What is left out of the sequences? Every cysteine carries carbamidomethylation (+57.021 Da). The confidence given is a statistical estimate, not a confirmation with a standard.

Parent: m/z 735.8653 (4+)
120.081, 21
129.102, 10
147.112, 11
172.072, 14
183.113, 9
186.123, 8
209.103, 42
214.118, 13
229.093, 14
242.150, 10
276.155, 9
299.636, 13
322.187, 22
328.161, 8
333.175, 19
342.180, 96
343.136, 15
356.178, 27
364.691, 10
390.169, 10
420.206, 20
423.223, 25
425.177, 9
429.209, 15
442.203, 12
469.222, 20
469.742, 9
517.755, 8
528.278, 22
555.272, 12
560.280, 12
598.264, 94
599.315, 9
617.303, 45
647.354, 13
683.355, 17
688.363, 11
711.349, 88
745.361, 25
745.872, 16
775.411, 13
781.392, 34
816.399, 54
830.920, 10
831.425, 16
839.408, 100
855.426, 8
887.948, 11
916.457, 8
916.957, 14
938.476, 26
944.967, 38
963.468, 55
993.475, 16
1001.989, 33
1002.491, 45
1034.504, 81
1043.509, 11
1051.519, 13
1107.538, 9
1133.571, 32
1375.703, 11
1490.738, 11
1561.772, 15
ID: AHLM(+15.99)EIQVNGGNVADK(+114.04)VAFAQGHFEK 99%
Theoretical neutral mass: 2939.4348 Da | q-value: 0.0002 | Order not fixed by the main ion series: A1-H2
What each peak is:
120.081, 21 "F immonium"
129.102, 10 "y1-H2O"
147.112, 11 "y1"
172.072, 14 "int(NG)"
183.113, 9 "?"
186.123, 8 "int(VN-CO)"
209.103, 42 "b2"
214.118, 13 "int(VN)"
229.093, 14 "int(NGG)"
242.150, 10 "int(IQ)"
276.155, 9 "y2"
299.636, 13 "b5 2+"
322.187, 22 "b3"
328.161, 8 "int(VNGG)"
333.175, 19 "?"
342.180, 96 "?"
343.136, 15 "int(NGGN)"
356.178, 27 "b6 2+"
364.691, 10 "?"
390.169, 10 "int(LM(+15.99)E)"
420.206, 20 "b7 2+"
423.223, 25 "y3"
425.177, 9 "?"
429.209, 15 "int(ADK(+114.04))"
442.203, 12 "?"
469.222, 20 "b4"
469.742, 9 "b8 2+"
517.755, 8 "y9 2+"
528.278, 22 "int(VADK(+114.04))"
555.272, 12 "b10 2+"
560.280, 12 "y4"
598.264, 94 "b5"
599.315, 9 "?"
617.303, 45 "y5"
647.354, 13 "b6-CH4SO"
683.355, 17 "a6"
688.363, 11 "y11 2+"
711.349, 88 "b6"
745.361, 25 "y6"
745.872, 16 "y12 2+"
775.411, 13 "b7-CH4SO"
781.392, 34 "y13 2+"
816.399, 54 "y7"
830.920, 10 "y14 2+"
831.425, 16 "y14 2+ M+1"
839.408, 100 "b7"
855.426, 8 "?"
887.948, 11 "y15 2+"
916.457, 8 "y16 2+"
916.957, 14 "y16 2+ M+1"
938.476, 26 "b8"
944.967, 38 "y17 2+"
963.468, 55 "y8"
993.475, 16 "y18-NH3 2+"
1001.989, 33 "y18 2+"
1002.491, 45 "y18 2+ M+1"
1034.504, 81 "y9"
1043.509, 11 "?"
1051.519, 13 "y19 2+"
1107.538, 9 "?"
1133.571, 32 "y10"
1375.703, 11 "y11"
1490.738, 11 "y12"
1561.772, 15 "y13"

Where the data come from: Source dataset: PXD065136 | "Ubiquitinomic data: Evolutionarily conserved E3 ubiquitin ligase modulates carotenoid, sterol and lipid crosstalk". Source species: Phaffia rhodozyma. The sample: strain: CBS 6938; material: cells; time: 12 h culture; extract: K-ε-GG ubiquitin remnant peptide enrichment. Digestion: trypsin. Spectra from Q Exactive HF-X, fragmentation method HCD.